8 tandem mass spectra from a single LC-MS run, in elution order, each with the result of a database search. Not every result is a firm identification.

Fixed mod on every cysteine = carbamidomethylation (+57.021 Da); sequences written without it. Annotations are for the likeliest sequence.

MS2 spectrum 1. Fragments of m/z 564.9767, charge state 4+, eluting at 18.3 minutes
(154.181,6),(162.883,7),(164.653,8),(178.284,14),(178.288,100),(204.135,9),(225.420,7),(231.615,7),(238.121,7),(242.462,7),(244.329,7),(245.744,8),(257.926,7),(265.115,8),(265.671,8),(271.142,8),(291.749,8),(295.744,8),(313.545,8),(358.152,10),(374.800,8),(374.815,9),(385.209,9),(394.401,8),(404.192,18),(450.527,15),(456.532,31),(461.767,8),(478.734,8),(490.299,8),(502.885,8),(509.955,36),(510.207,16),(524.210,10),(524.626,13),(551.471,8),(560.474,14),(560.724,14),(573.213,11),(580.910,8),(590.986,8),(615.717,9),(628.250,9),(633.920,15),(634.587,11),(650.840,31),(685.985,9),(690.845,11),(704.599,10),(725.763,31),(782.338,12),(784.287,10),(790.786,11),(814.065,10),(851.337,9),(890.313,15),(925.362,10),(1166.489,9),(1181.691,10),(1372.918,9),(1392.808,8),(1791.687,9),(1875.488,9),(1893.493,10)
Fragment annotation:
- y17^4, 509.955
- y11^3, 456.532
- b12^2, 725.763
- y7^2, 404.192
- y17^4 iso1, 510.207
- y16^3, 633.920
- b8, 890.313
- precursor-H2O^4, 560.474
- precursor-NH3^4, 560.724
- b3, 358.152
- y18^4, 524.210
- y2, 204.135
- y5^2, 271.142
ID: YGHCAEGDCREDEHAHEGK (prob. 55%)

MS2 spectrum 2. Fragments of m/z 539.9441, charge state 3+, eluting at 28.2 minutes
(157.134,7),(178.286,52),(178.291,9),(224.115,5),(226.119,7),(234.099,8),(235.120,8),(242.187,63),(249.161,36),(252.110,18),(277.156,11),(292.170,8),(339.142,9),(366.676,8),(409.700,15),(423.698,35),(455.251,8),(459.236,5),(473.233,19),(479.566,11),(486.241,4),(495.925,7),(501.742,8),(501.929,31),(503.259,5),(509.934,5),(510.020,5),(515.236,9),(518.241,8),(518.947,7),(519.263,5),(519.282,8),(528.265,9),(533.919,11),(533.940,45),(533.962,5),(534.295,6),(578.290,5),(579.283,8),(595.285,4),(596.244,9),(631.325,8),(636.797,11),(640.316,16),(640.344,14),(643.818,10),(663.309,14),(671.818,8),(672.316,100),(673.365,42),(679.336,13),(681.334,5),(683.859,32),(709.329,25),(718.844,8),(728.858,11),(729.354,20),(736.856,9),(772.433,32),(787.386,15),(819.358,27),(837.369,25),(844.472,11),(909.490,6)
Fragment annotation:
- precursor-H2O^3, 533.940
- y7, 673.365
- b9^2, 423.698
- y8, 772.433
- y14^2, 683.859
- y15^3, 501.929
- b8, 709.329
- b10^2, 473.233
- b3, 252.110
- y13^2, 640.344
- b15^2, 679.336
- b14^2, 643.818
- b4, 339.142
- b7, 596.244
- b11^2, 501.742
- b3-H2O, 234.099
- y9^2, 455.251
- y9, 909.490
- a8, 681.334
- y5, 503.259
- a3, 224.115
ID: GGHSGGE(me)IHVGLGNANK (prob. 90%)

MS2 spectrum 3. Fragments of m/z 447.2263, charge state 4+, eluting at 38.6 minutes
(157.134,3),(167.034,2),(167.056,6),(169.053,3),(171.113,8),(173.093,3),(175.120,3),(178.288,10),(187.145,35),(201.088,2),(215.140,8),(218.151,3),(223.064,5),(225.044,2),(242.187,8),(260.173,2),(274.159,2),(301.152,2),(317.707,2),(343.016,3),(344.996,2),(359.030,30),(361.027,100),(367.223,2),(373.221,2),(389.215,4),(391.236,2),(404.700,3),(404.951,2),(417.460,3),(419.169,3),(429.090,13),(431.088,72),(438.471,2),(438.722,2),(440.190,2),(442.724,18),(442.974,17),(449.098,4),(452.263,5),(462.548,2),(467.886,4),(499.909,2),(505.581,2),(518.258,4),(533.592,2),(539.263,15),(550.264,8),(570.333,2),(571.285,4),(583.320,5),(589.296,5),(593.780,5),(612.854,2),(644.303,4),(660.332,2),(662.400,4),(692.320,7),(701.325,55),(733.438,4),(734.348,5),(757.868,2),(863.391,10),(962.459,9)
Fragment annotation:
- y12^2, 701.325
- precursor-H2O^4, 442.724
- precursor-NH3^4, 442.974
- y14^3, 539.263
- y7, 863.391
- y8, 962.459
- y9^2, 550.264
- b2, 171.113
- y12-H2O^2, 692.320
- y6, 734.348
- y10^2, 593.780
- y11^2, 644.303
- b10-NH3^2, 518.258
- y5, 571.285
- y12^3, 467.886
- y14^4, 404.700
- y1, 175.120
- internal NTSH, 440.190
- y13^3, 505.581
- y14^4 iso1, 404.951
- y13^2, 757.868
- y3, 373.221
ID: GITINTSHVEYDT(-h2o)PTR (prob. 35%); or GITINTSHVE(-h2o)YDTPTR (prob. 25%); or GITINTSHVEYD(-h2o)TPTR (prob. 20%)

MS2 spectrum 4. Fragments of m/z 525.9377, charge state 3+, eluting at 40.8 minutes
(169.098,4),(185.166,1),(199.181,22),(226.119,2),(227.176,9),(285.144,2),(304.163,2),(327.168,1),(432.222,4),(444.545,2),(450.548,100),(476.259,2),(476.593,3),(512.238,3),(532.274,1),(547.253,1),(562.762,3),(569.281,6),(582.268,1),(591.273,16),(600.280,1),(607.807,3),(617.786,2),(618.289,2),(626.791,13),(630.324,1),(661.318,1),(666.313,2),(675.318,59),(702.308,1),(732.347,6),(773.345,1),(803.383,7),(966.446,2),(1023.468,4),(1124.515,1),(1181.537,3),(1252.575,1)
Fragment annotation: none
ID: no confident match

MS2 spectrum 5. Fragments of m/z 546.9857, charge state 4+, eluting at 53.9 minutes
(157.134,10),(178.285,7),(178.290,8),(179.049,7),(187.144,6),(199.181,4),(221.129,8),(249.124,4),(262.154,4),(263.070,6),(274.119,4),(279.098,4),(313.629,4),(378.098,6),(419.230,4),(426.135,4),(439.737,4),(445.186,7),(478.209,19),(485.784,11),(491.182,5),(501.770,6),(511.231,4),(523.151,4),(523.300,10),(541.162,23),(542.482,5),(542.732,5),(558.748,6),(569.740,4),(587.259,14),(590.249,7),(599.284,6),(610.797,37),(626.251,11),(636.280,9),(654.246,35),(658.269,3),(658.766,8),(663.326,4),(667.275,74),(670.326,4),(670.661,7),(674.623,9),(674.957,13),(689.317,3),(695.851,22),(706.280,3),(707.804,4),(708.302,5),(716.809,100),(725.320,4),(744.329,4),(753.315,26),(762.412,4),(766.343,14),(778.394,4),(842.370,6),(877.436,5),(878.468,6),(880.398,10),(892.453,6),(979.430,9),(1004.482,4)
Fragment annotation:
- y11^2, 716.809
- y10^2, 667.275
- b5, 654.246
- b6, 753.315
- b4, 541.162
- y11^3, 478.209
- y9^2, 587.259
- y12^2, 766.343
- y16^3 iso1, 674.957
- a5, 626.251
- y14^2, 880.398
- y7, 979.430
- y15^3, 636.280
- y16^3, 674.623
- y10-NH3^2, 658.766
- y10^3, 445.186
- b5-CH4SO, 590.249
- internal DM(ox), 263.070
- internal DM(ox)D, 378.098
- y8^2, 558.748
- y4, 599.284
- y6, 842.370
- y11-NH3^2, 708.302
- internal DM(ox)DL, 491.182
- precursor-H2O^4, 542.482
- precursor-NH3^4, 542.732
- b2, 279.098
- y12^3, 511.231
- y11-H2O^2, 707.804
- b3, 426.135
- b4-H2O, 523.151
- a6, 725.320
- y10-H2O^2, 658.269
- b6-CH4SO, 689.317
ID: YDM(ox)DLVVCGHHQDFW(diox)SK (prob. 85%)

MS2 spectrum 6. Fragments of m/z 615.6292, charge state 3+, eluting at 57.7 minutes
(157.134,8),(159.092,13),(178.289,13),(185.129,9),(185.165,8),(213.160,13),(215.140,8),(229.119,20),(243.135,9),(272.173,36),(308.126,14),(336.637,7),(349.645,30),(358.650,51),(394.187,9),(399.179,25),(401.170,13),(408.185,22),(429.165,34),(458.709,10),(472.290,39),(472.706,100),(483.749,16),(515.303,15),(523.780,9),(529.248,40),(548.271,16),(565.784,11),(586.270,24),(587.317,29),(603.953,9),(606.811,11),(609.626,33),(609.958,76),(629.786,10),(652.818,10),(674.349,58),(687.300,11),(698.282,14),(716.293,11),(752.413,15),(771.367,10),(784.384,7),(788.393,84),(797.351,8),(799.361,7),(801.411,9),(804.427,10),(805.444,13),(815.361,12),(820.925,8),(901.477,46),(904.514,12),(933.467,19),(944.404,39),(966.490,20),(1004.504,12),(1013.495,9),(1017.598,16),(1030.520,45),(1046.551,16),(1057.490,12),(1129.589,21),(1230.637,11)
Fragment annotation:
- b8^2, 472.706
- y7, 788.393
- precursor-NH3^3, 609.958
- y6, 674.349
- b6^2, 358.650
- y8, 901.477
- y9, 1030.520
- b9^2, 529.248
- y4, 472.290
- b8, 944.404
- y2, 272.173
- b4, 429.165
- precursor-H2O^3, 609.626
- b6-H2O^2, 349.645
- y5, 587.317
- b7-H2O^2, 399.179
- b10^2, 586.270
- b7^2, 408.185
- y10, 1129.589
- internal VE, 229.119
- b5^2, 308.126
- b6-H2O, 698.282
- a4, 401.170
- Imm-W, 159.092
- b7, 815.361
- b9, 1057.490
- b12^2, 687.300
- y11, 1230.637
- b6, 716.293
- b11^2, 629.786
- y7-NH3, 771.367
- y9-NH3, 1013.495
- internal EL, 243.135
- internal EL-CO, 215.140
- b7-H2O, 797.351
ID: HN(-nh3)GHWTVELNSDSIPR (prob. 70%)

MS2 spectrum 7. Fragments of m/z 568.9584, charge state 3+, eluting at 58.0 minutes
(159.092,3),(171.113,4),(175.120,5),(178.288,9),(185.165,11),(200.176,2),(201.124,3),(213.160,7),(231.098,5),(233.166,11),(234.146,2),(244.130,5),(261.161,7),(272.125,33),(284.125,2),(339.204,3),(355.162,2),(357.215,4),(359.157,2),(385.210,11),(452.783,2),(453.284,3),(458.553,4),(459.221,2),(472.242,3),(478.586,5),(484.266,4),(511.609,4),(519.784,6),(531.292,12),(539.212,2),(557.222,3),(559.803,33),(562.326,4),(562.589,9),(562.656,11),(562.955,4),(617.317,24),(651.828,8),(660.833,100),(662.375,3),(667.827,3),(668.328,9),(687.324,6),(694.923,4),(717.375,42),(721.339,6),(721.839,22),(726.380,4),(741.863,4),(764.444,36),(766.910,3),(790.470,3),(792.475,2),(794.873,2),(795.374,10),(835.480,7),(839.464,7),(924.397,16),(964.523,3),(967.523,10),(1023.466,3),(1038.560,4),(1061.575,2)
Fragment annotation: none
ID: not identified

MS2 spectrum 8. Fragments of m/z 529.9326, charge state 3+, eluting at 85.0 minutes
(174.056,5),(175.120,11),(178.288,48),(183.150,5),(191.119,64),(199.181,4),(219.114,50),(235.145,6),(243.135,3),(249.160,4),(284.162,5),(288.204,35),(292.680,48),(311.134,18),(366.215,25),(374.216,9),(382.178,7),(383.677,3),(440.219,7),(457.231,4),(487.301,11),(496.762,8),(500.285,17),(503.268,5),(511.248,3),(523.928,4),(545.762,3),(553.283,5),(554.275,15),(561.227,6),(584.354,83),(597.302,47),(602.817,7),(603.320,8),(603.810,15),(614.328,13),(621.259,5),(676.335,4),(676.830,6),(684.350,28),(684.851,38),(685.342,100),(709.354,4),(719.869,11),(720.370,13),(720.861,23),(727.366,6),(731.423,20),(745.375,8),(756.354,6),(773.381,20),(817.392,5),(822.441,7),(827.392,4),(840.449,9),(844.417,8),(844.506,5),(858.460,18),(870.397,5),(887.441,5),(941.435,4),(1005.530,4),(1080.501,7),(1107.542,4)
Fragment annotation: none
ID: unidentified

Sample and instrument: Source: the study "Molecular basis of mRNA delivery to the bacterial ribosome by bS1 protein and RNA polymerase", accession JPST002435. Material from Escherichia coli was analysed. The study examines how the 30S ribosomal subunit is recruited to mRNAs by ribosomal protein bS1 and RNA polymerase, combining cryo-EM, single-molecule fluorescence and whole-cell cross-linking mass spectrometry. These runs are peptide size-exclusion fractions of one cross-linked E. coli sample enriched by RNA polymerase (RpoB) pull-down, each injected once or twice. Whole-cell cross-linking of E. coli, RpoB pull-down, digestion, peptide size-exclusion chromatography fractionation; LC-MS/MS on Orbitrap Fusion Lumos. Sample details: fraction: peptide SEC fraction 11. Proteins were subjected to digestion with trypsin. Fragmentation by HCD; spectra measured on Orbitrap Fusion Lumos.